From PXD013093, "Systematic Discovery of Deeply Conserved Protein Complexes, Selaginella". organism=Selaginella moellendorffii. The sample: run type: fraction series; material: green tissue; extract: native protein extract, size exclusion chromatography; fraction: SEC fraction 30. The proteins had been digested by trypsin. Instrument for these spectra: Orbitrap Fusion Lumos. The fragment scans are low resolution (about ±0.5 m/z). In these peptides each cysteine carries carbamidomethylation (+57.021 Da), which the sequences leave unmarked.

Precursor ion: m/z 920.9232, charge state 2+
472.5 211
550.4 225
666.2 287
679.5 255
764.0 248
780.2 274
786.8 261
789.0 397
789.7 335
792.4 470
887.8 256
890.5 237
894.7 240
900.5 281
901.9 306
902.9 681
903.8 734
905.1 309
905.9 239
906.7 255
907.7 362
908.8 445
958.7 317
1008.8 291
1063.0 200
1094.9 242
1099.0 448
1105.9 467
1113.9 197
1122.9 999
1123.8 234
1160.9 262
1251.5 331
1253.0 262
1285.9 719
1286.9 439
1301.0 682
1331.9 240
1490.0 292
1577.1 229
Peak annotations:
ion	m/z
y4	550.4
y5 +E	679.5
y7 +DL	907.7
y8 +T	1008.8
y9 +N	1122.9
y10 +Y	1285.9
y12 +GF	1490.0
y13 +S	1577.1
y13 2+	789.0
y7-NH3	890.5
y13-H2O 2+	780.2
a8	906.7
y9 13C	1123.8
y10 13C	1286.9
Interpretation: TYSGFYNTDLEDFLR
Chance of being right: 99%
Mods: none; Molecular formula: C84H117N19O28; Precursor mass error: +0.2 ppm; Intensity explained: 37%; Backbone bonds with an ion: 8 of 14; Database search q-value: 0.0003; Measured neutral mass: 1839.832 Da; Order not shown by the fragments: T1-Y2, G4-F5, D9-L10, D12-R15